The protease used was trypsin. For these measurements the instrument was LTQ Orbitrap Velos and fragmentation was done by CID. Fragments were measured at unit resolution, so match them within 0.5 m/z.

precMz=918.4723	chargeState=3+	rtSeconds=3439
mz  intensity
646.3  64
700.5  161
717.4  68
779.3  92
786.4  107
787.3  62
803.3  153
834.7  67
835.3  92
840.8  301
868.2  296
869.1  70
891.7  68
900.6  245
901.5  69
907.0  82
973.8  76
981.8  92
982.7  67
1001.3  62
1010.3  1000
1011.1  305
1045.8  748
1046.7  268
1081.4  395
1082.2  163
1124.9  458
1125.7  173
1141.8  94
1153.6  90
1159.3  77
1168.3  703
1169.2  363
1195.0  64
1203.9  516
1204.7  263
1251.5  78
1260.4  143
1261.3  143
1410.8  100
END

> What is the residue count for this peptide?
Peptide length = 26 residues.

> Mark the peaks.
| m/z | ion |
|---|---|
| 646.3 | b7-H2O |
| 700.5 | y12²⁺ |
| 779.3 | y22³⁺ |
| 786.4 | y14²⁺ |
| 840.8 | y24³⁺ |
| 868.2 | y15²⁺ |
| 981.8 | y17²⁺ |
| 1010.3 | y18²⁺ |
| 1045.8 | y19²⁺ |
| 1081.4 | y20²⁺ |
| 1124.9 | y21²⁺ |
| 1159.3 | y22-H2O²⁺ |
| 1168.3 | y22²⁺ |
| 1203.9 | y23²⁺ |
| 1260.4 | y24²⁺ |

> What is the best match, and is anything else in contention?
{"SFLASSAAGQVYTAPVDKIWADDKGR": "90%"}

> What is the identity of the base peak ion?
Peak m/z 1010.3 -> y18²⁺: the last 18 residues (GQVYTAPVDKIWADDKGR), charge 2+.

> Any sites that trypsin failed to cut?
2 skipped, after K18 and K24.

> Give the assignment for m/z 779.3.
The m/z 779.3 peak is y22³⁺, meaning the last 22 residues (SSAAGQVYTAPVDKIWADDKGR), charge 3+.